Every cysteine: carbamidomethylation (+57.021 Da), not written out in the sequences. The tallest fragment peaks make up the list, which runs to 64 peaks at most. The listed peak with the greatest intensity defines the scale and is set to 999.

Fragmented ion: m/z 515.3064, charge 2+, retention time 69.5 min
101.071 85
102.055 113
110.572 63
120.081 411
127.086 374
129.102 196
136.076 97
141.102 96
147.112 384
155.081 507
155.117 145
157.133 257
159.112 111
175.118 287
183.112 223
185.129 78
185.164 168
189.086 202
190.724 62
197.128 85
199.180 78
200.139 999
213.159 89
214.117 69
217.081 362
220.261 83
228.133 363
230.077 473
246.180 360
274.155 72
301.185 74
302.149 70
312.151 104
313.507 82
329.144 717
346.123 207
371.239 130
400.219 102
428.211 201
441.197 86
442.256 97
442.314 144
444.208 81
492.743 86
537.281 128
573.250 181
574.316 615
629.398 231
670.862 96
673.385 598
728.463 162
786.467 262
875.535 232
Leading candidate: GPFVDLLLR
How sure: 95%
Modified residues: none; Chemical formula: C49H80N12O12; Calculated monoisotopic mass: 1028.6019 Da; Matched intensity: 20%; Cleavages seen: 4 of 8; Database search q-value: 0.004; From protein: Cation/H+ exchanger transmembrane domain-containing protein (HMPREF9195_01914, A0AA87NQL7); Stretches of unproven order: G1-P2, D5-L8
Peak annotations:
- y(1), 175.12
- y(5), 629.40
- y(6), 728.46
- y(7), 875.54
- b(2), 155.08
- b(3), 302.15
- a(2), 127.09
- a(3), 274.16
- immonium F, 120.08
Looks chimeric with: NISEELALVDNVVK (3+), giving y(1) 147.11, b(2) 228.13, y(2) 246.18, b(4) 444.21, b(5) 573.25, y(5) 574.32, y(6) 673.39, y(7) 786.47

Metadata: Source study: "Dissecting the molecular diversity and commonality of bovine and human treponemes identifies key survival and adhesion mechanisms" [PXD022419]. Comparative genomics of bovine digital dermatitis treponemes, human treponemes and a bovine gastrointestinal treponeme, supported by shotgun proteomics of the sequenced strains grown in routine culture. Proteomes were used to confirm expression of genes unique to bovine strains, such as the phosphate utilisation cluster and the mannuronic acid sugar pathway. Conditions of this sample: material: cell pellet. The digest was prepared with trypsin. For these measurements the instrument was Q Exactive.